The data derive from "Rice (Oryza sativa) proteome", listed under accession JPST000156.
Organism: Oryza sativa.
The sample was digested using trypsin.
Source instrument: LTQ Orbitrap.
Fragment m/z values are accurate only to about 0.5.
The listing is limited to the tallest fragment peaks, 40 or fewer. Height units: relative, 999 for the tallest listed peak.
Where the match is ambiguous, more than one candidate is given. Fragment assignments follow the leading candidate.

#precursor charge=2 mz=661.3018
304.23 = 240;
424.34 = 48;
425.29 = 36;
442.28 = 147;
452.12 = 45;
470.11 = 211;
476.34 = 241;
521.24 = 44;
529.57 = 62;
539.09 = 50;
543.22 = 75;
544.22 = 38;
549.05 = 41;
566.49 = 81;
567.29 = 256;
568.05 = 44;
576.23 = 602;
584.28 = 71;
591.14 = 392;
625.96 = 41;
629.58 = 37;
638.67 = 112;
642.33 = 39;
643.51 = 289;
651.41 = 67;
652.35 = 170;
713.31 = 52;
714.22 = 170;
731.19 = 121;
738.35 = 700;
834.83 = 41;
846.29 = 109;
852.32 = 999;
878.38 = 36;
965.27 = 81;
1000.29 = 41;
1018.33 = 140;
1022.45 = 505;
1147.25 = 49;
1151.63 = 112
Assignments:
304.23 y2 +ER
476.34 y4 +GD
591.14 y5 +D
738.35 y6 +F
852.32 y7 +N
965.27 y8 +L
1022.45 y9 +G
1151.63 y10 +E
576.23 y10²⁺
470.11 b5
584.28 b6 +N
731.19 b7 +F
846.29 b8 +D
1018.33 b10 +GD
452.12 b5-H2O
713.31 b7-H2O
714.22 b7-NH3
1000.29 b10-H2O
442.28 a5
567.29 b6-NH3 or y10-H2O²⁺
652.35 prec-H2O²⁺
Best candidate: GIEGLNFDGDER
How sure: almost certain
Other candidates: -
Modified residues: none; Formula: C55H84N16O22; Monoisotopic mass: 1320.5946 Da; Error: -4.2 ppm; Explained intensity: 81%; Backbone bonds with an ion: 8 of 11; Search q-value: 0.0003; Order not shown by the fragments: G1-I2, G9-D10, E11-R12